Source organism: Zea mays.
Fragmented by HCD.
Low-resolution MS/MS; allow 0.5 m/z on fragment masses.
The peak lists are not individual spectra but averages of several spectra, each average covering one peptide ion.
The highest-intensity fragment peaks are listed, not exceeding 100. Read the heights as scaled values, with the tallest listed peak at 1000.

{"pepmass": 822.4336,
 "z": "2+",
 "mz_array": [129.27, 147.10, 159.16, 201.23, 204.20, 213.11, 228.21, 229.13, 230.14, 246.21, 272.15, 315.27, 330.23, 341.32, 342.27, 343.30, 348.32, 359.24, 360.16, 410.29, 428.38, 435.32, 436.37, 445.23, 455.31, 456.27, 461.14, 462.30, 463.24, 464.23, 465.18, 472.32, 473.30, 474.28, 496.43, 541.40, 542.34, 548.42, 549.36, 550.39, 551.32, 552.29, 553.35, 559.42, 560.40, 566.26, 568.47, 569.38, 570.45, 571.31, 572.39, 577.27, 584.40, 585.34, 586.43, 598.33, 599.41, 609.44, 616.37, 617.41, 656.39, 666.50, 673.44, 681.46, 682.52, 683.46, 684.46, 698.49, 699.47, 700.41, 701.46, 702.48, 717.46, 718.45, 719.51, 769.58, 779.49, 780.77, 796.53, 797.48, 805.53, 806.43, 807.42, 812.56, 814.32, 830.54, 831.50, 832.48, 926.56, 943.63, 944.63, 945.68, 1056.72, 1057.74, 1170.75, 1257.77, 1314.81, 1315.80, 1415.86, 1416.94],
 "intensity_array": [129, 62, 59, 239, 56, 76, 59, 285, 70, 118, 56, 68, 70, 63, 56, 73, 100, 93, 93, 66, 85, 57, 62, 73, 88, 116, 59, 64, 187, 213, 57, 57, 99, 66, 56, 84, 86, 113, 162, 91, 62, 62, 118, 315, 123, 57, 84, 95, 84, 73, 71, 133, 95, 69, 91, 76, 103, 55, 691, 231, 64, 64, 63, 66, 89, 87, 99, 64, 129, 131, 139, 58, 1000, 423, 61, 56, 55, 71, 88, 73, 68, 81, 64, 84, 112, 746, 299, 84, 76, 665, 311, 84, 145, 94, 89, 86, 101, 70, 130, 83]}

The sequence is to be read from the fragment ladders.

Precursor m/z 822.4336 at 2+ works out to 1642.853 Da neutral mass.

y ions: C-terminus first, starting mass water plus a proton (19.018):
y1 147.10: +128.08 = K/Q
y2 204.20: +57.10 = G
y4 348.32: +144.12 = tentatively G + S, order unknown
y5 462.30: +113.98 = N
y6 559.42: +97.12 = P
y7 616.37: +56.95 = G
y8 717.46: +101.09 = T
y9 830.54: +113.08 = L/I
y10 943.63: +113.09 = L/I
y11 1056.72: +113.09 = L/I
y12 1170.75: +114.03 = N
y13 1257.77: +87.02 = S
y14 1314.81: +57.04 = G
y15 1415.86: +101.05 = T
What remains between the final y ion and the whole peptide (MH+)? 228.00 = tentatively D + L/I, or E + V, or M + P, or N + N, order unknown

From the N-terminus, the b series, with one proton (1.007) as its origin:
b2 229.13: +228.12 = tentatively D + L/I, or E + V, or M + P, or N + N, order unknown
b 474.28: +245.15 = tentatively M + N, order unknown
b 701.46: +227.18 = tentatively A + R, or K/Q + V, or L/I + N, order unknown

These singly charged ions give only part of the sequence: [228.12]TGSNLLLTGPN[144.12]G(K/Q). Read L as L or I.

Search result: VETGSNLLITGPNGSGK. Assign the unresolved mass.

- VE: calculated 228.111, observed 228.12
- GS: calculated 144.053, observed 144.12
Its calculated mass is 1642.853 Da, and the precursor gives 1642.853.

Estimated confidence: 99%
Labelled peaks: 147.10 -> y1, 204.20 -> y2, 348.32 -> y4, 462.30 -> y5, 559.42 -> y6, 616.37 -> y7, 717.46 -> y8, 830.54 -> y9, 943.63 -> y10, 472.32 -> y10²⁺, 1056.72 -> y11, 1170.75 -> y12, 1257.77 -> y13, 1314.81 -> y14, 1415.86 -> y15, 229.13 -> b2, 474.28 -> b5, 701.46 -> b7, 129.27 -> y1-H2O, 445.23 -> y5-NH3, 541.40 -> y6-H2O, 542.34 -> y6-NH3, 598.33 -> y7-H2O, 599.41 -> y7-NH3, 700.41 -> y8-NH3, 812.56 -> y9-H2O, 926.56 -> y10-NH3, 456.27 -> b5-H2O, 684.46 -> b7-NH3, 796.53 -> b8-H2O, 201.23 -> a2, 673.44 -> a7, 359.24 -> y8²⁺ or a4, 699.47 -> y8-H2O or y15-H2O²⁺, 617.41 -> y7 isotope, 702.48 -> b7 isotope, 718.45 -> y8 isotope, 831.50 -> y9 isotope, 944.63 -> y10 isotope, 1057.74 -> y11 isotope, 1315.80 -> y14 isotope, 1416.94 -> y15 isotope